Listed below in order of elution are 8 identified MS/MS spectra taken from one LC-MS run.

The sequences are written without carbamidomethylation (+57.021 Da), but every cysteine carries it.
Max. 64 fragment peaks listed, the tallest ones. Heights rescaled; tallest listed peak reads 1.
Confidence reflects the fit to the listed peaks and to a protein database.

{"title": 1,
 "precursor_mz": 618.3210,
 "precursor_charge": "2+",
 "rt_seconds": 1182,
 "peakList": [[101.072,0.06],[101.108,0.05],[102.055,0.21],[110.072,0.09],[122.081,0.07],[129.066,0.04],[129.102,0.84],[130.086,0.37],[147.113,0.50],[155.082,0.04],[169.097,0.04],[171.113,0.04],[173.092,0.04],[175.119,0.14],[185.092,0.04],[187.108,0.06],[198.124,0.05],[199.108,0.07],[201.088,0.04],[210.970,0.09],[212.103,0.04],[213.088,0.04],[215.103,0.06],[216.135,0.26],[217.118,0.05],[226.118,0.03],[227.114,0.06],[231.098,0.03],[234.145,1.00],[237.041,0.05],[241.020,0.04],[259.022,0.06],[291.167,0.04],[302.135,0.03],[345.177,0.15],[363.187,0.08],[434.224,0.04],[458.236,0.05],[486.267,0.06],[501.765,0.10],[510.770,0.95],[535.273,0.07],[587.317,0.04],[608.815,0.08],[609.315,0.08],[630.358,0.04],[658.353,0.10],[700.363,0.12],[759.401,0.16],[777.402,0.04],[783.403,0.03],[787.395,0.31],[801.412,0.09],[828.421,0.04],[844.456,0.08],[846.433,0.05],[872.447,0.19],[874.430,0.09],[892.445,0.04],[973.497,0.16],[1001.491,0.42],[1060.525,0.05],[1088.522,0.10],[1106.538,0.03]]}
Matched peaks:
immonium K	101.108
immonium E	102.055
y_1-H2O	129.102
y_1-NH3	130.086
y_1	147.113
internal TA-H2O	155.082
internal TA	173.092
a_2	187.108
internal AE	201.088
internal ET-H2O	213.088
b_2	215.103
y_2-H2O	216.135
y_2-NH3	217.118
internal ET	231.098
y_2	234.145
b_3	302.135
y_3-H2O	345.177
y_3	363.187
y_4	434.224
b_4	458.236
internal SRLE	486.267
y_9-H2O(2+)	501.765
y_9(2+)	510.770
y_5	535.273
parent-H2O(2+)	608.815
parent-H2O(2+) M+1	609.315
b_6	700.363
y_7	777.402
b_7-H2O	783.403
b_7	801.412
a_8	844.456
b_8	872.447
a_9	973.497
b_9	1001.491
a_10	1060.525
b_10	1088.522
Proposed peptide: VDSRLETAESK picked at isotope +1
Chance of being right: 99%
Intensity explained: 77%
Bond coverage: 8 of 10

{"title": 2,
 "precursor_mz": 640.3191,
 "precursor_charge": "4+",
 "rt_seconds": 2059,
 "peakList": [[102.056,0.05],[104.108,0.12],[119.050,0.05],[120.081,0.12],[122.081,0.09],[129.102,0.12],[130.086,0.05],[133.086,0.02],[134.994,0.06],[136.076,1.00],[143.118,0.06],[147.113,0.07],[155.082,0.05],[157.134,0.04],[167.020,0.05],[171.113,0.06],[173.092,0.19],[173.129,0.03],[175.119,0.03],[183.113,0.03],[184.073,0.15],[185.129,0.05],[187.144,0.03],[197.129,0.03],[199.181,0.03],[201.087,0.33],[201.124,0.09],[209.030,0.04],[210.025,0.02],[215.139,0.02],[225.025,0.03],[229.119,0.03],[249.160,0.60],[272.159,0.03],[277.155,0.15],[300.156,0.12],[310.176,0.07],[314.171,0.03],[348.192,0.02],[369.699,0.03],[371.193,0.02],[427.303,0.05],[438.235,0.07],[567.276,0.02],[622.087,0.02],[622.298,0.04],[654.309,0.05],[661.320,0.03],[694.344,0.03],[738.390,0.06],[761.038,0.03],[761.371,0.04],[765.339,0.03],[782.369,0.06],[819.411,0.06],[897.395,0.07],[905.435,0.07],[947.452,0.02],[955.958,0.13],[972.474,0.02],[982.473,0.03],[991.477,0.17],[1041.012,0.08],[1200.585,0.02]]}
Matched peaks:
immonium E	102.056
y_1-H2O	129.102
y_1-NH3	130.086
immonium Y	136.076
internal VA-CO	143.118
y_1	147.113
internal AT-H2O	155.082
internal LA-CO	157.134
internal VA	171.113
internal AT	173.092
internal LA	185.129
internal AE	201.087
internal EV-CO	201.124
internal EV	229.119
a_2	249.160
internal VAT	272.159
b_2	277.155
internal AEV	300.156
y_2	310.176
internal LAE	314.171
b_3	348.192
internal AEVA	371.193
y_4	438.235
y_5	567.276
y_6	654.309
y_18(3+)	661.320
y_19(3+)	694.344
y_21(3+)	761.038
y_21(3+) M+1	761.371
y_7-NH3	765.339
y_7	782.369
y_14(2+)	819.411
y_8	897.395
y_16(2+)	905.435
y_17-NH3(2+)	947.452
y_17(2+)	955.958
y_18-H2O(2+)	982.473
y_18(2+)	991.477
y_19(2+)	1041.012
Proposed peptide: YLAEVATGDERKDVIDQSEGAYK picked at isotope +1
Chance of being right: 99%
Intensity explained: 78%
Bond coverage: 14 of 22

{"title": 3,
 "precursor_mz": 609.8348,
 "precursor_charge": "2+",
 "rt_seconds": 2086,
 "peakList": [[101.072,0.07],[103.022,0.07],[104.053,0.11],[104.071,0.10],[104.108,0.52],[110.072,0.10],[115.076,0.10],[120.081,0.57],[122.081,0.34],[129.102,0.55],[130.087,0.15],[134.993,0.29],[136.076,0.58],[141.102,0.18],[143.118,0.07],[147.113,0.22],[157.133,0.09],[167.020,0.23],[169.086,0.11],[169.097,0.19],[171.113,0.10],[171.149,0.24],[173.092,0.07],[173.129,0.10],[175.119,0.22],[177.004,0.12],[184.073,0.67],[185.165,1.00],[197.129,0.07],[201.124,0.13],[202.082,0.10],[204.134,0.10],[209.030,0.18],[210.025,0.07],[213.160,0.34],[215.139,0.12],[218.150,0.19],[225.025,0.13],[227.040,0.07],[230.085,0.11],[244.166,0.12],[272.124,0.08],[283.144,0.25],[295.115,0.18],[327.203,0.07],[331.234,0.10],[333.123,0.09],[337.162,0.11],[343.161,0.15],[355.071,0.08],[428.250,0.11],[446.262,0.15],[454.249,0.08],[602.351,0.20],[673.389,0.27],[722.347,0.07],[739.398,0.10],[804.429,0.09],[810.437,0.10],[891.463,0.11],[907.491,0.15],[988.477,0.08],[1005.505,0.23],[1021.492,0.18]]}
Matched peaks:
immonium M	104.053
y_1-H2O	129.102
y_1-NH3	130.087
y_1	147.113
a_2	185.165
y_2-NH3	201.124
b_2	213.160
y_2	218.150
internal GVD	272.124
b_3	327.203
y_3	331.234
internal NSM	333.123
internal AGVD	343.161
y_4-H2O	428.250
y_4	446.262
y_6	602.351
y_7	673.389
y_8	804.429
y_9	891.463
y_10-NH3	988.477
y_10	1005.505
Proposed peptide: IVNSMAGVDIAK picked at isotope +1
Chance of being right: 99%
Intensity explained: 37%
Bond coverage: 9 of 11

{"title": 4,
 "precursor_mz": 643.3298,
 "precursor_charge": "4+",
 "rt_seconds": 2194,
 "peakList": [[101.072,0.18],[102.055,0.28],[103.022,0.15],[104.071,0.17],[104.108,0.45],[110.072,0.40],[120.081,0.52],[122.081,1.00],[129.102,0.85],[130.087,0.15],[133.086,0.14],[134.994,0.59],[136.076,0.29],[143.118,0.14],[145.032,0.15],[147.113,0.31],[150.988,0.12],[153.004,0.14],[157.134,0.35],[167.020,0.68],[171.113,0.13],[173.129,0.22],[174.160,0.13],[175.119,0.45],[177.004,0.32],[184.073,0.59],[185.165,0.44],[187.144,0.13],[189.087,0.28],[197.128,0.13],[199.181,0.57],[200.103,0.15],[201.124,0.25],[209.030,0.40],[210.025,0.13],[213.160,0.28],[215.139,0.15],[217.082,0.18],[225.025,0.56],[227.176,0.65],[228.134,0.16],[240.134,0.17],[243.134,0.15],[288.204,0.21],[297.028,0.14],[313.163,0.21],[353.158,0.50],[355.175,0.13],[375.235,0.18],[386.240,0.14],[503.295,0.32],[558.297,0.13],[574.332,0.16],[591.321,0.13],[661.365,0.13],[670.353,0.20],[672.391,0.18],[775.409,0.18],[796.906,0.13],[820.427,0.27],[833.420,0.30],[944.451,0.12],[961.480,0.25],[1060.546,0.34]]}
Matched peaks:
immonium Q	101.072
immonium E	102.055
immonium H	110.072
y_1	175.119
y_2	288.204
y_3	375.235
y_4	503.295
y_5	574.332
y_6	661.365
b_6	670.353
y_7	775.409
b_14(2+)	796.906
Proposed peptide: LRGDLDTETLNHINAENSAQSLR picked at isotope +3
Chance of being right: 90%
Intensity explained: 16%
Bond coverage: 9 of 22

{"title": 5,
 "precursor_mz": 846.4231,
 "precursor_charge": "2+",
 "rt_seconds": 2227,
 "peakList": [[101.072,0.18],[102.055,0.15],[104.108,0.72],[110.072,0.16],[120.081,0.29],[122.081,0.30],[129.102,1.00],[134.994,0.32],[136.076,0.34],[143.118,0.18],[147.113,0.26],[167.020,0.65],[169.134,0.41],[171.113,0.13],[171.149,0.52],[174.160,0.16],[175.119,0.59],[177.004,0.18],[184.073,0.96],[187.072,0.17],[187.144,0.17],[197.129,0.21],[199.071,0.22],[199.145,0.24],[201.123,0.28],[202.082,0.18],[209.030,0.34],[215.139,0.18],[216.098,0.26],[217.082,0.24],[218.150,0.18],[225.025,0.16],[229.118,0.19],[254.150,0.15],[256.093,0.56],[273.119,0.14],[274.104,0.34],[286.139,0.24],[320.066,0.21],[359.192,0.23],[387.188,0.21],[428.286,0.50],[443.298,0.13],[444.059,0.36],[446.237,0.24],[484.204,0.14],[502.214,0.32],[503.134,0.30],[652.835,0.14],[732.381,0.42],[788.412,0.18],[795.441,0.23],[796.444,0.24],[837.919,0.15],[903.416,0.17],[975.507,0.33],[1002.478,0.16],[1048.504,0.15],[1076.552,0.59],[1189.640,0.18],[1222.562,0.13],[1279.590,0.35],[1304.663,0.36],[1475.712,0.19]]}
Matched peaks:
immonium Q	101.072
y_1	175.119
b_2-H2O	199.071
b_2	217.082
b_3-H2O	256.093
b_3	274.104
internal GID	286.139
a_4	359.192
b_4	387.188
b_5-H2O	484.204
b_5	502.214
y_11(2+)	652.835
y_6	732.381
y_14(2+)	788.412
y_8	975.507
y_9	1076.552
y_10	1189.640
y_11	1304.663
Proposed peptide: DTGIDITKDNMALQR picked at isotope +1
Chance of being right: 90%
Intensity explained: 29%
Bond coverage: 9 of 14

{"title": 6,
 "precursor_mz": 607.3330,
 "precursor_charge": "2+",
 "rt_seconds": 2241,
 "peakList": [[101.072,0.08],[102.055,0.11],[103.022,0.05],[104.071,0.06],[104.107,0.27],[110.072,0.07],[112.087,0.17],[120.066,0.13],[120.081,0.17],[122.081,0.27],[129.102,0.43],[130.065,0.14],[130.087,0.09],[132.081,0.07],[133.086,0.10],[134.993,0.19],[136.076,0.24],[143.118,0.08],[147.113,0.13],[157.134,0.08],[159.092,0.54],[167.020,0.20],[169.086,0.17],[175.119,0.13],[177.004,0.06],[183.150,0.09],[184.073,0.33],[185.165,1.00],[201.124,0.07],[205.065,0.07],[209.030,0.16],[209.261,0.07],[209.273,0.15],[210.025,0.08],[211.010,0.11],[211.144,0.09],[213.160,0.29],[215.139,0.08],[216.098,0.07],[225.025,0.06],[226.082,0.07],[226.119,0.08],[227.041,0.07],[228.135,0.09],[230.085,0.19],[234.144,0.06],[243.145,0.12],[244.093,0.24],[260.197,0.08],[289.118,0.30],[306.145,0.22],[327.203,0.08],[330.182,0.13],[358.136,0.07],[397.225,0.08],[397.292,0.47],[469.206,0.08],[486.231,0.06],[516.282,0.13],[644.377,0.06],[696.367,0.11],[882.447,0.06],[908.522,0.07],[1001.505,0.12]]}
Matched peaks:
y_1-H2O	102.055
y_1	120.066
immonium W	159.092
a_2	185.165
b_2	213.160
y_2	306.145
b_3	327.203
internal NEN	358.136
internal PIW	397.225
internal NENK	486.231
y_4	516.282
y_5	644.377
b_8	908.522
y_8	1001.505
Proposed peptide: LVNENKPIWT
Chance of being right: 99%
Error: +1.0 ppm
Intensity explained: 30%
Bond coverage: 6 of 9

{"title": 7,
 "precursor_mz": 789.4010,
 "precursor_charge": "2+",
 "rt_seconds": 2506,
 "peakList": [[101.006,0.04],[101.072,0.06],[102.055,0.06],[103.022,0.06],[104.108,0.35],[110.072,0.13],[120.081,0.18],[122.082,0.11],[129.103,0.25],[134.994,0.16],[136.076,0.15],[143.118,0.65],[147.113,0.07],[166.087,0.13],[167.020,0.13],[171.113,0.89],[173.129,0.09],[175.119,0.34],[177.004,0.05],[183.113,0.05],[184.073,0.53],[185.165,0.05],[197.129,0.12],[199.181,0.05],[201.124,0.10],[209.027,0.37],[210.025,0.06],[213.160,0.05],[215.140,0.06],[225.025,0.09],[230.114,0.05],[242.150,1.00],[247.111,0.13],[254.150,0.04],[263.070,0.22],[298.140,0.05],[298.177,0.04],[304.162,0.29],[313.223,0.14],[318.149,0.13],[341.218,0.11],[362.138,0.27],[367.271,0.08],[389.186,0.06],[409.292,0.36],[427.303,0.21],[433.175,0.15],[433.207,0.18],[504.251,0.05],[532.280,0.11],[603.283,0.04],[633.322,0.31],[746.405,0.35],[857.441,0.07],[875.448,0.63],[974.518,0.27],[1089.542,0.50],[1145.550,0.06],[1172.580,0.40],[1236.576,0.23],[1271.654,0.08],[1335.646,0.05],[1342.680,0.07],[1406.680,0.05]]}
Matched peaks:
immonium E	102.055
a_2	143.118
b_2	171.113
internal TV-CO	173.129
y_1	175.119
internal TV-H2O	183.113
internal LT-H2O	197.129
internal TV	201.124
internal LT	215.140
b_3	242.150
internal VM(ox)	247.111
internal M(ox)D	263.070
y_2	304.162
a_4	313.223
internal AVM(ox)	318.149
b_4	341.218
internal VM(ox)D	362.138
internal AVM(ox)D	433.175
y_3	433.207
b_6	603.283
y_5	633.322
y_6	746.405
y_7-H2O	857.441
y_7	875.448
y_8	974.518
y_9	1089.542
y_10-CH4SO	1172.580
y_10	1236.576
y_11-CH4SO	1271.654
y_11	1335.646
y_12-CH4SO	1342.680
y_12	1406.680
Proposed peptide: AVAVM(ox)DVELTVEER picked at isotope +1
Chance of being right: 99%
Intensity explained: 66%
Bond coverage: 11 of 13

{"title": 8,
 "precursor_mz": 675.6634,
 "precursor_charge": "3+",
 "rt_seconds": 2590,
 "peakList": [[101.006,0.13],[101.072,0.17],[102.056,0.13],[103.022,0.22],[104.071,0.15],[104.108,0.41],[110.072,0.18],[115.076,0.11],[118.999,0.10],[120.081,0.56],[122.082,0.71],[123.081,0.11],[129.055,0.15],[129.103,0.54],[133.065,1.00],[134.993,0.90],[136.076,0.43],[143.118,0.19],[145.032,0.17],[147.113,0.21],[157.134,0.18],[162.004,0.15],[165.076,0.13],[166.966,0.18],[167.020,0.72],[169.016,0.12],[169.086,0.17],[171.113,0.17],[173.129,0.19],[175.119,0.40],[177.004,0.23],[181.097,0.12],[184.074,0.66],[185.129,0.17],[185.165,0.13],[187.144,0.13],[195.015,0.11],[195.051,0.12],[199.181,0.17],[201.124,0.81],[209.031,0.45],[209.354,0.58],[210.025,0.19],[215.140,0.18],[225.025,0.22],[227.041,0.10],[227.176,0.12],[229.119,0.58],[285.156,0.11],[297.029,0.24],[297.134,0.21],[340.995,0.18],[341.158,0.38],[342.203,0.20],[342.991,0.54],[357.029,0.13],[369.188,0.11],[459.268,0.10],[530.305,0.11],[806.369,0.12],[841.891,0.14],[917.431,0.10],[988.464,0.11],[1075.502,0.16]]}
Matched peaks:
immonium E	102.056
immonium H	110.072
y_1	175.119
a_2	201.124
b_2	229.119
b_3	342.203
y_5	459.268
y_6	530.305
y_17(2+)	806.369
y_18(2+)	841.891
y_9	917.431
y_10	988.464
y_11	1075.502
Proposed peptide: DLLAAEAAGHSAEEEAAAAAR picked at isotope +1
Chance of being right: 90%
Intensity explained: 18%
Bond coverage: 9 of 20

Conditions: Sampled organism(s): Macrostomum lignano. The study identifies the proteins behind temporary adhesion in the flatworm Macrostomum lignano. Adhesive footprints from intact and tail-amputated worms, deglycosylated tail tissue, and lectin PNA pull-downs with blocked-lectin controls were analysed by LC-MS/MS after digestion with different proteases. Recorded for this sample: strain: DV1. Protease used: trypsin. The spectra come from Q Exactive, and fragmentation was by HCD.